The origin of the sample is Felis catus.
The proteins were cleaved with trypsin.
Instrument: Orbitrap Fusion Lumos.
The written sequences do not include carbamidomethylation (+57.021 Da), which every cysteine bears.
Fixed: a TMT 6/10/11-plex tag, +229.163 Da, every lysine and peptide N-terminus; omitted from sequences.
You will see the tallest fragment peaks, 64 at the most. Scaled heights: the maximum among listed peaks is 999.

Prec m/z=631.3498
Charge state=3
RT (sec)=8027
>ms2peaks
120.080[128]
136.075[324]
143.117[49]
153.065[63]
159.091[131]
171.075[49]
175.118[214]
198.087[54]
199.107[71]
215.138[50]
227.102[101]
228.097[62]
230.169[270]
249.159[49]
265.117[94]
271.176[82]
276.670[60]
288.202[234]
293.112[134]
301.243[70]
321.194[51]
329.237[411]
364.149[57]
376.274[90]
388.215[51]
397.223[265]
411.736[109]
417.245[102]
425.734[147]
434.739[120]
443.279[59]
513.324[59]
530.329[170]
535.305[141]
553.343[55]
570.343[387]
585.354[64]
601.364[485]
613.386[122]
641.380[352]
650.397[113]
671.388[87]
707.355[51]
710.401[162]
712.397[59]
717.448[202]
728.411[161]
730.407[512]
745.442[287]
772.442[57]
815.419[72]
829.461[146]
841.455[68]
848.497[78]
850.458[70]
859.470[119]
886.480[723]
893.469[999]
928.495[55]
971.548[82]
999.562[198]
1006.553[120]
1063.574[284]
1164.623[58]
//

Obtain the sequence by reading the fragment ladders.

Precursor m/z 631.3498 at 3+ works out to 1891.028 Da neutral mass.

Take water plus a proton (19.018) as the start and read the y series from the C-terminus:
y1 175.118: +156.100 = R
y2 288.202: +113.084 = L/I
y3 417.245: +129.043 = E
y4 530.329: +113.084 = L/I
y5 601.364: +71.035 = A
y6 730.407: +129.043 = E
y7 893.469: +163.062 = Y
y8 1006.553: +113.084 = L/I
y9 1063.574: +57.021 = G
y10 1164.623: +101.049 = T
The gap from the last y ion to the whole peptide (MH+) is 727.41, which corresponds to an unresolved gap

b fragments, read from the N-terminus, starting with one proton (1.007):
b1 329.237: +328.230 = V with the terminal +229.16
b3 513.324: +184.087 = a gap consistent with P + S
b4 570.343: +57.019 = G
b5 641.380: +71.037 = A
b6 728.411: +87.031 = S
b7 829.461: +101.050 = T
b8 886.480: +57.019 = G
b9 999.562: +113.082 = L/I

Together the steps give V[184.087]GASTGLYEALELR, with each open stretch written as its mass. Any L could be I.

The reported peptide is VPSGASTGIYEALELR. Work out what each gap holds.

184.087 = PS (calculated 184.085)
Total: 1891.025 Da calculated, 1891.028 Da from the precursor.

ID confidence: 99%
Peak identities: Y immonium = 136.075; y1 = 175.118; cleaved tag = 230.169; internal-YE-CO = 265.117; y2-NH3 = 271.176; y2 = 288.202; internal-YE = 293.112; a1 = 301.243; b1 = 329.237; internal-YEA = 364.149; y3 = 417.245; b3 = 513.324; y4 = 530.329; b4 = 570.343; y5 = 601.364; a5 = 613.386; b5 = 641.380; b6-H2O = 710.401; y6-H2O = 712.397; b6 = 728.411; y6 = 730.407; b7 = 829.461; b8 = 886.480; y7 = 893.469; b9 = 999.562; y8 = 1006.553; y9 = 1063.574; y10 = 1164.623